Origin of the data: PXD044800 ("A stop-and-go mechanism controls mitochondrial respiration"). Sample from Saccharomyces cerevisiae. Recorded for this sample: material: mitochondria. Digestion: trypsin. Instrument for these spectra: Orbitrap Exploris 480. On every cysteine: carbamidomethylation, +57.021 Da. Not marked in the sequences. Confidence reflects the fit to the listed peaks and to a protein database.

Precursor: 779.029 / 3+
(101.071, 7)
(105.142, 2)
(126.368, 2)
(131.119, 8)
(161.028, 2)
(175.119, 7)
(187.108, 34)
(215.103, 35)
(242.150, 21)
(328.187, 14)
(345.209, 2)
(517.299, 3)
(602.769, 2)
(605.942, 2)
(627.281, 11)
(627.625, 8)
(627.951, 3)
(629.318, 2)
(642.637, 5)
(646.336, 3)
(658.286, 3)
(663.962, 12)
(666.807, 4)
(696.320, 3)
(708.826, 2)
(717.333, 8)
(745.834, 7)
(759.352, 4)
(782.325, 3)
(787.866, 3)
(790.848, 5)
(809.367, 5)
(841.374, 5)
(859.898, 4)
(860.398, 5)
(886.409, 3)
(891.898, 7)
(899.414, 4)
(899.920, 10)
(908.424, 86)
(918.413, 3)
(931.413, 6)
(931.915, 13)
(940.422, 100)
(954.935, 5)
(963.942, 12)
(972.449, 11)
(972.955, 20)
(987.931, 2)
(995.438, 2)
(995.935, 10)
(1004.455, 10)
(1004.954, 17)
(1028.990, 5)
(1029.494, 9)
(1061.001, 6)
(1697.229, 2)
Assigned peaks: 175.119 (y1), 517.299 (y3), 646.336 (y4), 602.769 (y9^2), 666.807 (y10^2), 717.333 (y11^2), 790.848 (y12^2), 841.374 (y13^2), 891.898 (y14^2), 940.422 (y15^2), 1004.455 (y16^2), 1061.001 (y17^2), 215.103 (b2), 328.187 (b3), 629.318 (y4-NH3), 658.286 (y10-NH3^2), 708.826 (y11-NH3^2), 809.367 (y13-CH4SO^2), 859.898 (y14-CH4SO^2), 908.424 (y15-CH4SO^2), 931.413 (y15-H2O^2), 931.915 (y15-NH3^2), 972.449 (y16-CH4SO^2), 995.438 (y16-H2O^2), 995.935 (y16-NH3^2), 1028.990 (y17-CH4SO^2), 187.108 (a2), 242.150 (internal-IQ), 101.071 (immonium Q), 860.398 (y14-CH4SO^2 iso1), 972.955 (y16-CH4SO^2 iso1), 1004.954 (y16^2 iso1), 1029.494 (y17-CH4SO^2 iso1)
Rank 1: DVIQPTTM(ox)TQNNNSEEWRR
How sure: 99%
Close rivals: none in contention
Mods: oxidation on M8; Elemental formula: C95H151N31O36S; Theoretical neutral mass: 2334.0659 Da; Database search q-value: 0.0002; From protein: COX3 mRNA-specific translational activator PET494 (PET494, P07390); Protein positions: 207-225; Taxon: Saccharomyces cerevisiae; Neutral mass: 2334.065 Da; Stretches of unproven order: D1-V2, N11-E15, W17-R18